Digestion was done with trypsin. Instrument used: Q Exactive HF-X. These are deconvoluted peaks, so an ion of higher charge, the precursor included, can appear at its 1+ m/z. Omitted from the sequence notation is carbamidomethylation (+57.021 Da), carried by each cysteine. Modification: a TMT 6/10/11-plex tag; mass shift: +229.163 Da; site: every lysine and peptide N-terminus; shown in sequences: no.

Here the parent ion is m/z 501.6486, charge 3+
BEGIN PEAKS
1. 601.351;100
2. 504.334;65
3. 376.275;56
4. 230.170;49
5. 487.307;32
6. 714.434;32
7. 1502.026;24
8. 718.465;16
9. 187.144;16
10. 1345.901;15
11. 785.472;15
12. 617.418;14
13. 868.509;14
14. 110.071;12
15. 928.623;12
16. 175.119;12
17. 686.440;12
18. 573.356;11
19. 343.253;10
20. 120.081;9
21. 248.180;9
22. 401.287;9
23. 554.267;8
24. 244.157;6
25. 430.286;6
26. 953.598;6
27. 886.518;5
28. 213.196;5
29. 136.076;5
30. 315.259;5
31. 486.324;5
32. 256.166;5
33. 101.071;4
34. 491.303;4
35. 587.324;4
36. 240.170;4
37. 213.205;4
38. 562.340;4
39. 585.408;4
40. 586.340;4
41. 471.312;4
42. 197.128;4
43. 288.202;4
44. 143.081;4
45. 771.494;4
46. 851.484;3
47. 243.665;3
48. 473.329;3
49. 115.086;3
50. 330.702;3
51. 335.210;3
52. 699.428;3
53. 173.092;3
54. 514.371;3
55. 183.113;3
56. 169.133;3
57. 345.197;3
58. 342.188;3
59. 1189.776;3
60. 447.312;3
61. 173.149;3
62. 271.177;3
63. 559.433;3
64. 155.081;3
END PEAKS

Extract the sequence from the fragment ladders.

The 3+ precursor at m/z 501.6486 corresponds to a neutral mass of 1501.924 Da.

Take water plus a proton (19.018) as the start and read the y series from the C-terminus:
y1 376.275: +357.257 = K(+229.16)
y2 504.334: +128.059 = Q
y3 617.418: +113.084 = L/I
y4 718.465: +101.047 = T
Between the last y ion and the whole peptide (MH+): 784.47 = a gap, left open

We read the b series from the N-terminus, starting from a proton (1.007):
b1 343.253: +342.246 = L/I with the terminal +229.16
b2 430.286: +87.033 = S
b3 487.307: +57.021 = G
b4 601.351: +114.044 = N
b5 714.434: +113.083 = L/I
b6 785.472: +71.038 = A
b7 886.518: +101.046 = T
Going from the last b ion to the whole peptide (MH+ minus water): 598.40 = a gap, left open

ISGNLATIQK, calculated mass 1501.923 Da, is the peptide that was matched. Note that the steps do not separate L from I.

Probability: 0.99
Peak assignments: 376.275 [y1], 504.334 [y2], 617.418 [y3], 718.465 [y4], 343.253 [b1], 430.286 [b2], 487.307 [b3], 601.351 [b4], 714.434 [b5], 785.472 [b6], 886.518 [b7], 486.324 [y2-H2O], 244.157 [y2-NH3(2+)], 771.494 [y5-H2O], 868.509 [b7-H2O], 315.259 [a1], 573.356 [a4], 686.440 [a5], 155.081 [int AT-H2O], 173.092 [int AT], 101.071 [immonium Q], 230.170 [whole tag]